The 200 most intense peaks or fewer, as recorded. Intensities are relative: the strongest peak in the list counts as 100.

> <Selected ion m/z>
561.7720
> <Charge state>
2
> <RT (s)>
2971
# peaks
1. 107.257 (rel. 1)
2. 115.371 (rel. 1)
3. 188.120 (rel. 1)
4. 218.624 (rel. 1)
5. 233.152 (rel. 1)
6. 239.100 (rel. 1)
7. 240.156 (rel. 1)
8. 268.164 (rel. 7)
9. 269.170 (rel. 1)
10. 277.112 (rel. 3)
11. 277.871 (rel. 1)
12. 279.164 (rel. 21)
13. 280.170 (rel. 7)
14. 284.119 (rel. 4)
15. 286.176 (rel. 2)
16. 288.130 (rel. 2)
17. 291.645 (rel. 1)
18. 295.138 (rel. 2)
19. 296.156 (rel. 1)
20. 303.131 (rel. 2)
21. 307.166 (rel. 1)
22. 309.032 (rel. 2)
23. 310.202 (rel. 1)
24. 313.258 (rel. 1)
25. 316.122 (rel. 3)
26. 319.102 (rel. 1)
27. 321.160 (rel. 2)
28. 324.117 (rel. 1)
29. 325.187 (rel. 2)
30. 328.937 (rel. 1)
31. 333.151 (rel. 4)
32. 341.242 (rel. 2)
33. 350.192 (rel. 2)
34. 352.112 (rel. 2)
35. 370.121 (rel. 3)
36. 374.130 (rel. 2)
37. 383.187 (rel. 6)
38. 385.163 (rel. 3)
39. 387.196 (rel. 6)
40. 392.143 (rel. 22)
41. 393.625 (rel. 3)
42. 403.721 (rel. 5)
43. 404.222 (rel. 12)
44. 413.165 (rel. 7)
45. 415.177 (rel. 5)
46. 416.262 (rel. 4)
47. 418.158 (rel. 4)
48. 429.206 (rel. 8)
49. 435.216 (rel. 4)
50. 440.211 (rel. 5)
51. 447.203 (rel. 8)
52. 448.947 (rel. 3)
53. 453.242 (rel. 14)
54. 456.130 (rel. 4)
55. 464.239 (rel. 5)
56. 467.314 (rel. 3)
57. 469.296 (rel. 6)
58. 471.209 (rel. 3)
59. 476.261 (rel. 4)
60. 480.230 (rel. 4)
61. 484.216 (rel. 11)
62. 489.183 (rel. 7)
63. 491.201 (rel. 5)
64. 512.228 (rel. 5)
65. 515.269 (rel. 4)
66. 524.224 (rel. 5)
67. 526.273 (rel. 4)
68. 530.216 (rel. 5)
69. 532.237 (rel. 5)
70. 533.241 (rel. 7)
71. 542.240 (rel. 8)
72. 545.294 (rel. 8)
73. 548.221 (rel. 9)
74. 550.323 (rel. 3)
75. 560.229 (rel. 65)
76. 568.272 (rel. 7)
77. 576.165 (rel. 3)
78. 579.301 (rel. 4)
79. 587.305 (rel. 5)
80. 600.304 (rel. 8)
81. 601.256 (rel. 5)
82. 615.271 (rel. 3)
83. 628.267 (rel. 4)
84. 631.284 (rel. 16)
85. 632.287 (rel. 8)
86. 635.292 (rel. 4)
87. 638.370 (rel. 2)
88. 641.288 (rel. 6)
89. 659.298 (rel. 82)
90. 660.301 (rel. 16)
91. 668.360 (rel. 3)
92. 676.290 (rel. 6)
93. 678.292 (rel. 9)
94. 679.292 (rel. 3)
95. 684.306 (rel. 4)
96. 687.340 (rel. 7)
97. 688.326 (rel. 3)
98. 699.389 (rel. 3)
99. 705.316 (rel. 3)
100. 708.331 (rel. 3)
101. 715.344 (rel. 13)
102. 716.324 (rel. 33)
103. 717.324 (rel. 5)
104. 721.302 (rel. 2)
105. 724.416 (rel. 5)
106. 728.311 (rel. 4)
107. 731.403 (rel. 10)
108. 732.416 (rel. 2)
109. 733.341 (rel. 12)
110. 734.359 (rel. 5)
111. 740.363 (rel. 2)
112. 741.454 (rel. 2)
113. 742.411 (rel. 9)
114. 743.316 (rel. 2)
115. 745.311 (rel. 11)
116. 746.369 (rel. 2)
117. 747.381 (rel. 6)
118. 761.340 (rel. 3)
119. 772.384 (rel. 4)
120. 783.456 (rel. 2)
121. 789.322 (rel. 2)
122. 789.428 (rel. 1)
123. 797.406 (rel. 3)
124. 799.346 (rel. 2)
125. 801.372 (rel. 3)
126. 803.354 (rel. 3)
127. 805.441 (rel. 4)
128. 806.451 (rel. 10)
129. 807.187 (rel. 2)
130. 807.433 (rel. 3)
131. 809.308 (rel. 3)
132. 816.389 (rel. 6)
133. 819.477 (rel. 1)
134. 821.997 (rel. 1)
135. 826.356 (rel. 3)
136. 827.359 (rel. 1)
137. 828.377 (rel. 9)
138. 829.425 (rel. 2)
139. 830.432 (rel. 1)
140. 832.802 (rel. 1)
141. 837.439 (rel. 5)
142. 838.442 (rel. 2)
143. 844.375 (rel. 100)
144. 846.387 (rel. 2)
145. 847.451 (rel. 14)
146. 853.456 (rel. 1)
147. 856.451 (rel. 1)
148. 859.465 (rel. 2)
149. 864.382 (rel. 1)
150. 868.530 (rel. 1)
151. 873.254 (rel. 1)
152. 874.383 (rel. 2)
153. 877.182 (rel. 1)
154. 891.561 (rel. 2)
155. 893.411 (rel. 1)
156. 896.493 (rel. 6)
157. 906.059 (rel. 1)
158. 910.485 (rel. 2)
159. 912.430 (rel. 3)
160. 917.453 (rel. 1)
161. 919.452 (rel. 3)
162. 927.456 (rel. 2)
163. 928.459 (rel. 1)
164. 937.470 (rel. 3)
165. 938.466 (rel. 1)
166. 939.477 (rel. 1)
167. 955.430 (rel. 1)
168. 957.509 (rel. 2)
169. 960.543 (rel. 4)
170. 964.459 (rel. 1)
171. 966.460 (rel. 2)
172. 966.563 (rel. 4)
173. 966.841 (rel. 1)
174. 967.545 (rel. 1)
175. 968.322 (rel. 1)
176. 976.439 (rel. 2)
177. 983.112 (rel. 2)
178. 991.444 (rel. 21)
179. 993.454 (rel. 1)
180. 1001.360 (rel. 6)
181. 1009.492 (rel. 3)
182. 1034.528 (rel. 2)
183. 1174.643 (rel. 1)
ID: FEDPAVGQFL [near certain, 99%]
PTMs: none
Molecular formula: C53H75N11O16
Theoretical neutral mass: 1121.5393 Da
Share of listed intensity explained: 42%
Bond coverage: 7 of 9
Source protein: 2'-5'-oligoadenylate synthase 3 (OAS3, Q9Y6K5)
Protein positions: 275-284
Organism: Homo sapiens
Peak identities:
m/z 844.375: b(8)
m/z 659.298: b(6)
m/z 716.324: b(7)
m/z 392.143: b(3)
m/z 279.164: y(2)
m/z 991.444: b(9)
m/z 660.301: b(6)+i
m/z 453.242: internal PAVGQ
m/z 731.403: y(7)
m/z 600.304: internal PAVGQF
m/z 447.203: y(4)-NH3
m/z 268.164: internal PAV
m/z 280.170: y(2)+i
m/z 489.183: b(4)
m/z 413.165: internal EDPA
m/z 641.288: b(6)-H2O
m/z 816.389: a(8)
m/z 383.187: internal DPAV
m/z 717.324: b(7)+i
m/z 464.239: y(4)
m/z 284.119: internal DPA
m/z 333.151: internal GQF
m/z 688.326: a(7)
m/z 826.356: b(8)-H2O
m/z 277.112: b(2)
m/z 732.416: y(7)+i
m/z 374.130: b(3)-H2O
m/z 325.187: internal PAVG
m/z 829.425: y(8)-NH3
m/z 827.359: b(8)-H2O+i
m/z 269.170: internal PAV+i
m/z 830.432: y(8)-NH3+i

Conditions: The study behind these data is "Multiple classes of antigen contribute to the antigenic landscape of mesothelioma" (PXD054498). The sample was taken from Homo sapiens. Sample details: material: pleural effusion cells; clinical group: epithelioid malignant pleural mesothelioma; extract: HLA class I peptides (W6/32 immunoprecipitation). Undigested sample; no protease applied. The experiment used Bruker Daltonics timsTOF series as its mass spectrometer.